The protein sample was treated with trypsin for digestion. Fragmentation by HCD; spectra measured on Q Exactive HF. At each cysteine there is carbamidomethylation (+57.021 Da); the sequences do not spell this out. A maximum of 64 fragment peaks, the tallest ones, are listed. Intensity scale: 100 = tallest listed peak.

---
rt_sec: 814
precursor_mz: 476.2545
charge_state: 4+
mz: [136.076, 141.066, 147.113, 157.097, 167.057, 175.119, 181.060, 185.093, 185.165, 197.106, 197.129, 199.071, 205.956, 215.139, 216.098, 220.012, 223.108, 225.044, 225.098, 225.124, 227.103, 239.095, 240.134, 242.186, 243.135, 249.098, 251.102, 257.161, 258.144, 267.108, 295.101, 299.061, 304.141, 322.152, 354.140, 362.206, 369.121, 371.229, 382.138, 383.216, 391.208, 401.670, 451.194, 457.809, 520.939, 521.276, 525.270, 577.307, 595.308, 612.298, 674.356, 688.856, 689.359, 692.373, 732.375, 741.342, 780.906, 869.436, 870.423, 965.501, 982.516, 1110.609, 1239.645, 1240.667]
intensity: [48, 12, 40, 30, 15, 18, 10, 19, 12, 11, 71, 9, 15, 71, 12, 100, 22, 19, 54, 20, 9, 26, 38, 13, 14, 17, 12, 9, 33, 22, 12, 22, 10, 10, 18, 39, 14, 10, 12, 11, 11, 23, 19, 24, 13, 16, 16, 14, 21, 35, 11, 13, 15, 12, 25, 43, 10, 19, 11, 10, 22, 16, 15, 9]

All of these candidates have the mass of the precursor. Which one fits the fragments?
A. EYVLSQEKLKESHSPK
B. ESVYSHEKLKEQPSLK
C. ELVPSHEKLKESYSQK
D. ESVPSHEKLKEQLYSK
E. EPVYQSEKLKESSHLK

Answer: C

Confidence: very high, 99%
Ion assignments: imm Y 136.076, y1 147.113, a2 215.139, b2-H2O 225.124, b2 243.135, y2-H2O 257.161, y2-NH3 258.144, int(PSH-H2O) 304.141, int(PSH) 322.152, int(SHE) 354.140, y3 362.206, int(EKL) 371.229, int(PSHE) 451.194, y13 3+ 520.939, y13 3+ M+1 521.276, y4 525.270, y5 612.298, y11 2+ 688.856, b12 2+ 689.359, int(PSHEKL) 692.373, y12 2+ 732.375, y6 741.342, y13 2+ 780.906, y7 869.436, y8-NH3 965.501, y8 982.516, y9 1110.609, y10 1239.645